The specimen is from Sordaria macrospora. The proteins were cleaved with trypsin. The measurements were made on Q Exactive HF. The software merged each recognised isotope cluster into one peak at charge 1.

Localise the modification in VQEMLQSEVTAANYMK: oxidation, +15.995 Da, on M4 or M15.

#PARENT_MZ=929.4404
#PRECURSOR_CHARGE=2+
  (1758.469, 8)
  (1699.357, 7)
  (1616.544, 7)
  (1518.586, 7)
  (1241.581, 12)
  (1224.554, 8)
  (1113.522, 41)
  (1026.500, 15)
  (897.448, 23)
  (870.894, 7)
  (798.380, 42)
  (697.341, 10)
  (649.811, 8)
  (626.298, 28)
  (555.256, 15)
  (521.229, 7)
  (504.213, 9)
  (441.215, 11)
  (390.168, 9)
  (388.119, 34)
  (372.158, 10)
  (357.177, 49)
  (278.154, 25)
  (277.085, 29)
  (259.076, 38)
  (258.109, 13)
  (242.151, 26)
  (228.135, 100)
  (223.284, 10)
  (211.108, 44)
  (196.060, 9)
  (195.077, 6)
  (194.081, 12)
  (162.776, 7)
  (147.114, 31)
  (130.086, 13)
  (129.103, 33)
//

The site turns out to be M4: VQEM(ox)LQSEVTAANYMK. y(2) at 278.154, y(5) at 626.298 and y(10) at 1113.522 can be explained by M4 but not by M15.

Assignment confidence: very high, 99%
Ions assigned: 129.10 = y(1)-H2O, 130.09 = y(1)-NH3, 147.11 = y(1), 211.11 = b(2)-NH3, 228.14 = b(2), 242.15 = LQ internal, 258.11 = QE internal, 259.08 = EM(ox)-H2O internal, 277.09 = EM(ox) internal, 278.15 = y(2), 357.18 = b(3), 372.16 = EM(ox)L-H2O internal, 390.17 = EM(ox)L internal, 441.22 = y(3), 504.21 = b(4), 555.26 = y(4), 626.30 = y(5), 697.34 = y(6), 798.38 = y(7), 870.89 = y(15)-H2O^2+, 897.45 = y(8), 1026.50 = y(9), 1113.52 = y(10), 1224.55 = y(11)-NH3, 1241.58 = y(11)